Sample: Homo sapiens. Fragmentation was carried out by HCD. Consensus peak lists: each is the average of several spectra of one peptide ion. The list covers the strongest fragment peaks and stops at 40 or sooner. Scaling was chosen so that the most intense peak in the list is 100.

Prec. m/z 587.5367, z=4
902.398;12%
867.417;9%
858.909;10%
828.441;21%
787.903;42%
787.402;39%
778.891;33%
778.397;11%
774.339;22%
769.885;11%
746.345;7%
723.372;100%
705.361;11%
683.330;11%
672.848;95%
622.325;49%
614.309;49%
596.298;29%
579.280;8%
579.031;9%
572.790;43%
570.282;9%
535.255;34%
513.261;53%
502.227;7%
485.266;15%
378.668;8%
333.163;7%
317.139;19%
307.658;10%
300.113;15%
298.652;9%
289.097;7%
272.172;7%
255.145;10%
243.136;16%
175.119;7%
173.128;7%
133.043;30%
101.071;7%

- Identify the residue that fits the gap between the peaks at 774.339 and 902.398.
  The separation is 128.059, consistent with glutamine (Q) at residue mass 128.059.

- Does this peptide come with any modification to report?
  Yes, it bears carbamidomethylation on C1, carbamidomethylation on C6, carbamidomethylation on C11 and carbamidomethylation on C16.

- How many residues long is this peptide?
  19 residues.

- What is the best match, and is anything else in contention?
  * C(cam)RPVTC(cam)QTTVC(cam)RPVTC(cam)VPR	99%

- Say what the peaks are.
  101.071 imm. Q, 133.043 a1, 175.119 y1, 255.145 y2-NH3, 272.172 y2, 289.097 C(cam)Q internal, 298.652 b5-H2O 2+, 300.113 b2-NH3, 307.658 b5 2+, 317.139 b2, 378.668 b6-H2O 2+, 485.266 a4, 502.227 b8 2+, 513.261 b4, 572.790 y9 2+, 596.298 b5-H2O, 614.309 b5, 622.325 y10 2+, 672.848 y11 2+, 723.372 y12 2+, 746.345 a6, 774.339 b6, 778.397 y13-H2O 2+, 778.891 y13-NH3 2+, 787.402 y13 2+, 787.903 y13 2+ isotope, 828.441 y7, 858.909 y14-NH3 2+, 867.417 y14 2+, 902.398 b7

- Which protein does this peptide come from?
  Keratin-associated protein 2-1 (KRTAP2-1, Q9BYU5), residues 31 to 49 (other genes whose proteins hold it: 3).